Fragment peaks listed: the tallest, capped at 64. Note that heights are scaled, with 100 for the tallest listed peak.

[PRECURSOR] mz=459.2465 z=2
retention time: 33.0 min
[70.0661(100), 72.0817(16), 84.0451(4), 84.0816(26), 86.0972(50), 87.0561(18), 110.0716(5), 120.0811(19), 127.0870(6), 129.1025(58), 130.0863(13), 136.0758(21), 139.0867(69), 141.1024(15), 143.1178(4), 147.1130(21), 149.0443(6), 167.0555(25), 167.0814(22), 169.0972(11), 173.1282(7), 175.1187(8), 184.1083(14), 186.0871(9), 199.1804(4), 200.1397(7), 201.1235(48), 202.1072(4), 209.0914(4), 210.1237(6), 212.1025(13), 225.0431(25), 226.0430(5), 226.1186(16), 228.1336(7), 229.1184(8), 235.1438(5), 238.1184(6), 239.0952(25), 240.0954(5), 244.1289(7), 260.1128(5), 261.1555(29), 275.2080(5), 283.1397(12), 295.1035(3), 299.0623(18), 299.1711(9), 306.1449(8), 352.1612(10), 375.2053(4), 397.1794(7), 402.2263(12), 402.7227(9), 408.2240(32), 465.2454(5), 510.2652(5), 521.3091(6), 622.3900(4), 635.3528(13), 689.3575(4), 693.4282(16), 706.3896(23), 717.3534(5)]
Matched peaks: 147.1130 = y1 +K; 261.1555 = y2 +N; 408.2240 = y3 +F; 521.3091 = y4 +I; 635.3528 = y5 +N; 706.3896 = y6 +A; 402.2263 = y7++ +P; 212.1025 = b2 +(cam)-GP; 283.1397 = b3 +A; 397.1794 = b4 +N; 510.2652 = b5 +I; 129.1025 = y1-H2O; 130.0863 = y1-NH3; 244.1289 = y2-NH3; 689.3575 = y6-NH3; 87.0561 = a1; 184.1083 = a2; 141.1024 = int PA-CO; 169.0972 = int PA; 186.0871 = int AN; 200.1397 = int NI-CO; 228.1336 = int NI; 299.1711 = int ANI; 375.2053 = int NIF; 70.0661 = imm P; 84.0816 = imm K-NH3; 86.0972 = imm L/I; 120.0811 = imm F
Likeliest peptide: (cam)-GPANIFNK, probability 85%
Modifications: carbamidomethylation on the N-terminus | Calculated mass: 916.4767 Da | Share of listed intensity explained: 55% | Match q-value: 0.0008 | Measured neutral mass: 916.478 Da | Stretches of unproven order: none

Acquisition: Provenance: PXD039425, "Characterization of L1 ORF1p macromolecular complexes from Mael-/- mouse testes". Species of origin: Mus musculus. Sample details: strain: C57BL/6; material: testis extract; genotype: Mael knockout; time: 3 months of age; treatment: anti-ORF1p immunoprecipitation; extract: 300 mM KCl wash; rnase treatment: none. The peptides come from proteins digested with trypsin. Measured on Q Exactive (HCD).